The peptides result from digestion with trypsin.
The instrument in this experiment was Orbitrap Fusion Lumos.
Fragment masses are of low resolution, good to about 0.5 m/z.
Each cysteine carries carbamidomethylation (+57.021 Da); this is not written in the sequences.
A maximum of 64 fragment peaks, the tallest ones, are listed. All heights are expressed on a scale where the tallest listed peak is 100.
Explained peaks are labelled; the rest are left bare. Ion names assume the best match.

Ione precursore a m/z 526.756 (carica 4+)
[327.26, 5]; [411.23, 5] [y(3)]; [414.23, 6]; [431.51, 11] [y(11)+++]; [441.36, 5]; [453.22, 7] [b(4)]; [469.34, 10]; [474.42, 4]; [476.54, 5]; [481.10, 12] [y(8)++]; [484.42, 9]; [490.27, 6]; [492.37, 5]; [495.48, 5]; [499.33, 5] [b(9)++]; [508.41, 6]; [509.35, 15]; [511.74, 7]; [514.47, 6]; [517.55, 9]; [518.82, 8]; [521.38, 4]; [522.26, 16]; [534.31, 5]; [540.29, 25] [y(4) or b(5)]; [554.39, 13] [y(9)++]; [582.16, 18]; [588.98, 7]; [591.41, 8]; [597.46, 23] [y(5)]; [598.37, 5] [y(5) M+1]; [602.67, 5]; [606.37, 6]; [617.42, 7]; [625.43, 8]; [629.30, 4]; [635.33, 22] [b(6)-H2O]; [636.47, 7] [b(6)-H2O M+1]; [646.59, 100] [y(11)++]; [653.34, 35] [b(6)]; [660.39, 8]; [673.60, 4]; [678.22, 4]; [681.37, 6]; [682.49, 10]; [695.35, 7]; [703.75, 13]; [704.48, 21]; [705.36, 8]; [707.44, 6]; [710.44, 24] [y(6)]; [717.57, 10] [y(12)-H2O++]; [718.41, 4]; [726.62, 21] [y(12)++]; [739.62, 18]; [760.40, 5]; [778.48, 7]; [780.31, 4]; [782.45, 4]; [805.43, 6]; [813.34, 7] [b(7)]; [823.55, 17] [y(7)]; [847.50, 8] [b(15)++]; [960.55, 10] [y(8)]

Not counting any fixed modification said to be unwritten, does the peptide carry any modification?
No, there is none to report.

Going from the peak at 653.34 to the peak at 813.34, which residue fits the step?
Between the peaks lies a gap of 160.00, matching cysteine (C) with carbamidomethylation, for which the residue mass is 160.03.

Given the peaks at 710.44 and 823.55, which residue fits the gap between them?
Subtraction gives 113.11, which matches the residue mass of leucine or isoleucine (L/I) (113.08).

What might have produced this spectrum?
HGEESLCPSFHIIGEHVR (very high)